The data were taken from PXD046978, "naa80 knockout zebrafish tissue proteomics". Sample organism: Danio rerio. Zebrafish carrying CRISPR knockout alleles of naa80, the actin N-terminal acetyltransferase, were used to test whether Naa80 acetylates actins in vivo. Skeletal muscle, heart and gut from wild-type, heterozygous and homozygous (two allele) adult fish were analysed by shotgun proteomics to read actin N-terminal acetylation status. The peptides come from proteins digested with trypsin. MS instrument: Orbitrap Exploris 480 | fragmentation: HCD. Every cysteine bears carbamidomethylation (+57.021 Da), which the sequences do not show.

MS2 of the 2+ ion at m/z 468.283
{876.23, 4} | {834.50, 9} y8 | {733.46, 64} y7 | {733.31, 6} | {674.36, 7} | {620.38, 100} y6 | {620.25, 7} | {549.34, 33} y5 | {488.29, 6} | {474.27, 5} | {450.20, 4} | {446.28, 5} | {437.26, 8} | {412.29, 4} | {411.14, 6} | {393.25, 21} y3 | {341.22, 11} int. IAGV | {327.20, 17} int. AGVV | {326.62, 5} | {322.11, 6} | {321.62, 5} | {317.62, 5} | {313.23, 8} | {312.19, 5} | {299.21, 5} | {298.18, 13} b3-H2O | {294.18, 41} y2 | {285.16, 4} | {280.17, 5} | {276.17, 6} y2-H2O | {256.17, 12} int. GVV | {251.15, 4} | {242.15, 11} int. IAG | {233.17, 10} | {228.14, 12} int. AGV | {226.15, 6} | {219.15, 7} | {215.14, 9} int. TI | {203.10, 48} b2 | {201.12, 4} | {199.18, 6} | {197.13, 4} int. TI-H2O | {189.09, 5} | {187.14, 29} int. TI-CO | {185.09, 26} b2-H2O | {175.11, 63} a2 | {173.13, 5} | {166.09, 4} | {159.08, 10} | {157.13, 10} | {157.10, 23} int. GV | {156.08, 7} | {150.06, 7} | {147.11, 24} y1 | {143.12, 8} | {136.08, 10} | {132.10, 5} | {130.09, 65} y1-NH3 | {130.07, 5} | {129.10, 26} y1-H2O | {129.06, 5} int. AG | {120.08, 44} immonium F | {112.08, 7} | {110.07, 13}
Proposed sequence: TTIAGVVFK
Probability correct: 0.99
Alternative assignments: none found
PTMs: none | Formula: C44H74N10O12 | Share of listed intensity explained: 75% | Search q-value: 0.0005 | Protein: Proteasome subunit beta (psmb13a, Q1LWY1) | Protein's organism: Danio rerio